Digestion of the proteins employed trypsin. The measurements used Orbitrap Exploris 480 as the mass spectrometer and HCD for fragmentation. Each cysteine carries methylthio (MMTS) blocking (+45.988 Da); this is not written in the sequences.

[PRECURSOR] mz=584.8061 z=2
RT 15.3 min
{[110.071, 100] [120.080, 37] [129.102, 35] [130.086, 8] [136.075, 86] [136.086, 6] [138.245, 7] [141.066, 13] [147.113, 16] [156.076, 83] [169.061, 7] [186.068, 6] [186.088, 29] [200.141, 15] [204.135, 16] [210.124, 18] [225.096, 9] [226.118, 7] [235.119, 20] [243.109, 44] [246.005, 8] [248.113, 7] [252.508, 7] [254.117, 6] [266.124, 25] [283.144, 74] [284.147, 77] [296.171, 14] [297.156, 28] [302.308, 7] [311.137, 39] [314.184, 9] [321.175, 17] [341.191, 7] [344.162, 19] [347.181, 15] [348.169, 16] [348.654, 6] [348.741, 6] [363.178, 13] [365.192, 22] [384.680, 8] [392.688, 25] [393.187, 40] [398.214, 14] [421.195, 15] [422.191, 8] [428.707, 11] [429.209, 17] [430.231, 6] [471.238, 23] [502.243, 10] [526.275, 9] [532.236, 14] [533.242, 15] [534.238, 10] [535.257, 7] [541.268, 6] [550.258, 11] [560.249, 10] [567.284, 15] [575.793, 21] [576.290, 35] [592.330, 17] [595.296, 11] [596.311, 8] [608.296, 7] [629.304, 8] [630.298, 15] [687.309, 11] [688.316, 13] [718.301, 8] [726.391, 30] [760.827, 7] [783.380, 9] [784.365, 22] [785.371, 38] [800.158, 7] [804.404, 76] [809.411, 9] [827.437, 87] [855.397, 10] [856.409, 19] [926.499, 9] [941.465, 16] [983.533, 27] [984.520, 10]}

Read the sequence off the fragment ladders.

The neutral mass of the precursor (m/z 584.8061, 2+) is 1167.598 Da.

y ladder as read from the C-terminus, with water plus a proton (19.018) as the base:
y1 147.113: +128.095 = K
y2 204.135: +57.022 = G
y3 341.191: +137.056 = H
y4 398.214: +57.023 = G
y5 526.275: +128.061 = Q
y7 726.391: +200.116 = a gap that may be L/I + S, or T + V (this step gives no order)
y8 827.437: +101.046 = T
y9 926.499: +99.062 = V
y10 983.533: +57.034 = G
From: last y ion; to: whole peptide (MH+); difference: 185.07 = a gap that may be A + N, or G + Q (this step gives no order)

b ladder, read from the N-terminal end, beginning with a proton (1.007):
b2 186.088: +185.081 = a gap that may be A + N, or G + Q (this step gives no order)
b3 243.109: +57.021 = G

From these steps alone: (185.081 Da)GVT(200.116 Da)QGHGK.

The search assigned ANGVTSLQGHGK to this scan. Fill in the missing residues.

AN weighs 185.080, for the gap of 185.081.
SL weighs 200.116, for the gap of 200.116.
The peptide's calculated mass is 1167.600 Da.

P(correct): 99%
Fragment ions: 110.071 (imm H), 827.437 (y8), 243.109 (b3), 129.102 (y1-H2O), 576.290 (p-NH3++), 726.391 (y7), 186.088 (b2), 983.533 (y10), 147.113 (y1), 204.135 (y2), 398.214 (y4), 926.499 (y9), 526.275 (y5), 225.096 (b3-H2O), 130.086 (y1-NH3), 341.191 (y3), 169.061 (b2-NH3), 430.231 (int TSLQ)